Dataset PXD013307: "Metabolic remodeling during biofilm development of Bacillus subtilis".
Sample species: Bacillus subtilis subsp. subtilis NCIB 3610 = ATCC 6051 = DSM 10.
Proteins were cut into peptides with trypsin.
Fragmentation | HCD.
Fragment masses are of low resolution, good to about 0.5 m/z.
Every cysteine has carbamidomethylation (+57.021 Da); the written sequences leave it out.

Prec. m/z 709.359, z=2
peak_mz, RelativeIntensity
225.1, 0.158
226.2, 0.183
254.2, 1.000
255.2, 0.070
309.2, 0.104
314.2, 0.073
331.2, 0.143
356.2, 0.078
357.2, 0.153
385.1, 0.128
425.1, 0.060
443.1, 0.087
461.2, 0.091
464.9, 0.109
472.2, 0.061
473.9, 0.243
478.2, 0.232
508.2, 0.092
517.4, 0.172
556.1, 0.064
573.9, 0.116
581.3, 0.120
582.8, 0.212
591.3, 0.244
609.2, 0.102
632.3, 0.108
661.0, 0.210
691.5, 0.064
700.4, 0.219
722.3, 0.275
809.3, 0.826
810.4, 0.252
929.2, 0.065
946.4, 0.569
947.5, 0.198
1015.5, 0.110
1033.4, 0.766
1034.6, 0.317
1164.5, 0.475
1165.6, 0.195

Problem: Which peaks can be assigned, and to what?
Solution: y(3)+ +GVR = 331.2, y(4)+ +F = 478.2, y(5)+ +I = 591.3, y(6)+ +M = 722.3, y(7)+ +S = 809.3, y(8)+ +H = 946.4, y(8)++ = 473.9, y(9)+ +S = 1033.4, y(9)++ = 517.4, y(10)+ +M = 1164.5, y(10)++ = 582.8, y(11)++ +V = 632.3, y(12)++ +G = 661.0, b(3)+ +PGV = 254.2, b(4)+ +M = 385.1, b(5)+ +S = 472.2, b(6)+ +H = 609.2, y(3)-NH3+ = 314.2, y(4)-NH3+ = 461.2, y(8)-H2O++ = 464.9, y(9)-H2O+ = 1015.5, y(9)-H2O++ = 508.2, y(10)-H2O++ = 573.9, a(3)+ = 226.2, a(4)+ = 357.2, precursor-H2O++ = 700.4, y(7)+ iso1 = 810.4, y(8)+ iso1 = 947.5, y(9)+ iso1 = 1034.6, y(10)+ iso1 = 1165.6

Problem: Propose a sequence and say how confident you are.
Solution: PGVMSHSMIFGVR
Conf.: 0.99
Could also be: -

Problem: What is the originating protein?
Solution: D-aminopeptidase (dppA, P26902), residues 110 to 122.

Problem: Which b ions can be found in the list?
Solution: b3, b4, b5 and b6.